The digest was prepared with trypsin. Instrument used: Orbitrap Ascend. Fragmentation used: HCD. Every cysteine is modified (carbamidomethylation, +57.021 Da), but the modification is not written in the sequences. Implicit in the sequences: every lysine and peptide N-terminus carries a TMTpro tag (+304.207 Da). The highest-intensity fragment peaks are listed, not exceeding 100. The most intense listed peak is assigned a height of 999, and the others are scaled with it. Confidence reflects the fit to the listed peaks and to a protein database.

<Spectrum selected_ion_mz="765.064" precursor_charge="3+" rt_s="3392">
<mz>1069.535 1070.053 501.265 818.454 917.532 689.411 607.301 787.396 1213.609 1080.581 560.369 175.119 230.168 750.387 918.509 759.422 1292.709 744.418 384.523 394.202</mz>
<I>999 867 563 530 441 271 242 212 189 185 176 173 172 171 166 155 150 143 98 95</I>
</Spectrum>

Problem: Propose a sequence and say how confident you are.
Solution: AALEEVYPDLTPEETRR
Confidence: 99%
Alternatives: n/a

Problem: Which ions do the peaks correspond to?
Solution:
- 175.12: y1
- 787.40: y6
- 394.20: y6(2+)
- 501.27: y8(2+)
- 1213.61: y10
- 607.30: y10(2+)
- 560.37: b3
- 689.41: b4
- 818.45: b5
- 917.53: b6
- 1080.58: b7

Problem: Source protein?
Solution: 5'-3' exoribonuclease 2 (XRN2, Q9H0D6, Homo sapiens), residues 660 to 676 (not unique: other genes encoding it, 1).

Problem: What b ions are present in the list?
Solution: b3, b4, b5, b6 and b7.

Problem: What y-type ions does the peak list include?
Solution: y1, y6, y8 and y10.